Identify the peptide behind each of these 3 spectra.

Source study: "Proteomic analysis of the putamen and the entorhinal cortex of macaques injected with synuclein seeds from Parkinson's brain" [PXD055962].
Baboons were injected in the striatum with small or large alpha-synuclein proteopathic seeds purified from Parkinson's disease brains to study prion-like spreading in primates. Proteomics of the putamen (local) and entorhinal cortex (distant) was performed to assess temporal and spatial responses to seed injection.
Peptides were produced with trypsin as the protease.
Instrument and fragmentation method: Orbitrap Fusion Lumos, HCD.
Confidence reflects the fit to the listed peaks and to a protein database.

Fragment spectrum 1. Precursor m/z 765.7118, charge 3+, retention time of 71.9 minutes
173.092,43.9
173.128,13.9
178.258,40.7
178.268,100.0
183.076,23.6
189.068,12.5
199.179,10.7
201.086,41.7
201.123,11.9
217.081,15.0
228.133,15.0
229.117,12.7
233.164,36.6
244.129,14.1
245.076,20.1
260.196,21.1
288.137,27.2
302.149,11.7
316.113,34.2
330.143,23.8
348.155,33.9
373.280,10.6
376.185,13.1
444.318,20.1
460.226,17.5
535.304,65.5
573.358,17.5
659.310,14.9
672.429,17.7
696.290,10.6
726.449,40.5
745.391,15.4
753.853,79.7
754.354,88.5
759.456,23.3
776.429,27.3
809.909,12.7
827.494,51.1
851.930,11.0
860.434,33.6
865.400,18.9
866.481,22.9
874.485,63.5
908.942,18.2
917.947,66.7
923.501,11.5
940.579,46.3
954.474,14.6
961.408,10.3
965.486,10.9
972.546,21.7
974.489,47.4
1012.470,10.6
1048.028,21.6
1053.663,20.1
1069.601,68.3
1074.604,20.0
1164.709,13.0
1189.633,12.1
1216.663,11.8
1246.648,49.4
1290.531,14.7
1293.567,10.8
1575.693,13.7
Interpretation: EAFLN[Deamidated]TEDKGDSLDSVEALIK
Reliability: 0.99
Alternatives: -
Peak labels:
| m/z | ion |
|---|---|
| 917.947 | y17++ |
| 874.485 | y8 |
| 1246.648 | y12 |
| 974.489 | y18++ |
| 173.092 | a2 |
| 201.086 | b2 |
| 348.155 | b3 |
| 860.434 | y16++ |
| 330.143 | b3-H2O |
| 183.076 | b2-H2O |
| 759.456 | y7 |
| 1048.028 | y19++ |
| 260.196 | y2 |
| 444.318 | y4 |
| 1074.604 | y10 |
| 908.942 | y17-H2O++ |
| 672.429 | y6 |
| 573.358 | y5 |
| 745.391 | y14++ |
| 376.185 | int FLN[Deamidated] |
| 809.909 | y15++ |
| 1189.633 | y11 |
| 965.486 | y18-H2O++ |
| 373.280 | y3 |

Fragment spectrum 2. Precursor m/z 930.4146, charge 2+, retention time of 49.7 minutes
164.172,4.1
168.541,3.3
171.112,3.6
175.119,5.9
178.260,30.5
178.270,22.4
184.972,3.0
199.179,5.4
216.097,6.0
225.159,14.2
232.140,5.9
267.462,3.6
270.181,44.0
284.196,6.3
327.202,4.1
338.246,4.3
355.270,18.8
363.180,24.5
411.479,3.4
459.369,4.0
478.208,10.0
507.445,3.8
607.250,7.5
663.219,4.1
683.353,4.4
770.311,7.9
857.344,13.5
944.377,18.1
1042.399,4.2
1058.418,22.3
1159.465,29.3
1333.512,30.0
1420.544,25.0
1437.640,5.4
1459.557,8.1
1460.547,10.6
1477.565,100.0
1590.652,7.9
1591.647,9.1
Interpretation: VGLIGSC[Propionamide]TNSSYEDMGR
Reliability: 0.90
Alternatives: -
Peak labels:
| m/z | ion |
|---|---|
| 1477.565 | y13 |
| 270.181 | b3 |
| 1333.512 | y11 |
| 1159.465 | y10 |
| 1420.544 | y12 |
| 363.180 | y3 |
| 1058.418 | y9 |
| 944.377 | y8 |
| 857.344 | y7 |
| 1460.547 | y13-NH3 |
| 478.208 | y4 |
| 1591.647 | y14 isotope |
| 1459.557 | y13-H2O |
| 1590.652 | y14 |
| 770.311 | y6 |
| 607.250 | y5 |
| 284.196 | int GLI |
| 216.097 | int TN |
| 232.140 | y2 |
| 175.119 | y1 |
| 683.353 | b7-H2O |
| 171.112 | int GL |

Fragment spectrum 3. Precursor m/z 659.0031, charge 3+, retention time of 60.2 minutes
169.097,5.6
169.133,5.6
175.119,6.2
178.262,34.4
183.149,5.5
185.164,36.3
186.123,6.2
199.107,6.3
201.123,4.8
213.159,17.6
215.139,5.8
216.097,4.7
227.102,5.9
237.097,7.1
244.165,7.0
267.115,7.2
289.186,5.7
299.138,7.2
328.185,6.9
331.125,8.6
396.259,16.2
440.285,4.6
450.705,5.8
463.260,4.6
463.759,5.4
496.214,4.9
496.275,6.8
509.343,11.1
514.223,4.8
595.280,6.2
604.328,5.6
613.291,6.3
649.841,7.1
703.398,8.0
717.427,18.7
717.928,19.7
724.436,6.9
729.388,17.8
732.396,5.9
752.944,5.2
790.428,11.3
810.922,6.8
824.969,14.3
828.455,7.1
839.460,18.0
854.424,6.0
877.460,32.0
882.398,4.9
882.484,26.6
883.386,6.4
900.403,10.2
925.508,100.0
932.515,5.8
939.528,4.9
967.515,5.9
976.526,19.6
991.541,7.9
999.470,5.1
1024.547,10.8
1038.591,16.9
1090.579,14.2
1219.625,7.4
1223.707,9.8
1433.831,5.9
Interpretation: EQANAVSEAVVSSVN[Deamidated]TVAAK
Reliability: 0.85
Alternatives: -
Peak labels:
| m/z | ion |
|---|---|
| 877.460 | y9 |
| 976.526 | y10 |
| 790.428 | y8 |
| 900.403 | b9 |
| 703.398 | y7 |
| 613.291 | b6 |
| 595.280 | b6-H2O |
| 289.186 | y3 |
| 604.328 | y6 |
| 999.470 | b10 |
| 882.398 | b9-H2O |
| 496.214 | b5-H2O |
| 514.223 | b5 |
| 201.123 | y2-NH3 |